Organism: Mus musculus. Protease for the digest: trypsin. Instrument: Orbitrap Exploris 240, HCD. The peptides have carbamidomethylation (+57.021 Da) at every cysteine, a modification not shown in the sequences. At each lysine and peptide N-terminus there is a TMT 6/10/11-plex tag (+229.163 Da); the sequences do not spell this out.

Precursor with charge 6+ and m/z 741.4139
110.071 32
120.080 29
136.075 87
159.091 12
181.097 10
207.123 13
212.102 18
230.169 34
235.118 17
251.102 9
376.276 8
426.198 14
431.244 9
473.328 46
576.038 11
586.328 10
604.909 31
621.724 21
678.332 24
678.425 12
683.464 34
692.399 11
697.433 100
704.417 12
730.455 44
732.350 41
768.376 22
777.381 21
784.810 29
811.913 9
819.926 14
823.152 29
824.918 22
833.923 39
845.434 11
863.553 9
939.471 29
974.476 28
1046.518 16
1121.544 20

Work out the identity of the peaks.
376.276 → y1+ +K
473.328 → y2+ +P
683.464 → y4+ +PL
604.909 → y7++ +PAK
863.553 → y9++ +CK
576.038 → y9+++
621.724 → y10+++ +H
678.425 → y12+++ +GL
697.433 → y13+++ +G
730.455 → y14+++ +V
784.810 → y15+++ +Y
823.152 → y16+++ +D
431.244 → b2+ +SN
732.350 → b4+ +WD
845.434 → b5+ +L
974.476 → b6+ +E
1121.544 → b7+ +F
678.332 → b9++ +PH
777.381 → b11++ +PT
833.923 → b12++ +L
939.471 → b14++ +PN
1046.518 → b16++ +VD
768.376 → b11-H2O++
824.918 → b12-H2O++
207.123 → int(PH-CO)
212.102 → int(PN)
235.118 → int(PH)
426.198 → int(PNVD)
110.071 → imm. H
120.080 → imm. F
136.075 → imm. Y
159.091 → imm. W
230.169 → cleaved tag

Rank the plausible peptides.
1. SNWDLEFPHPTLPNVDYVGGLHCKPAKPLPK [very high]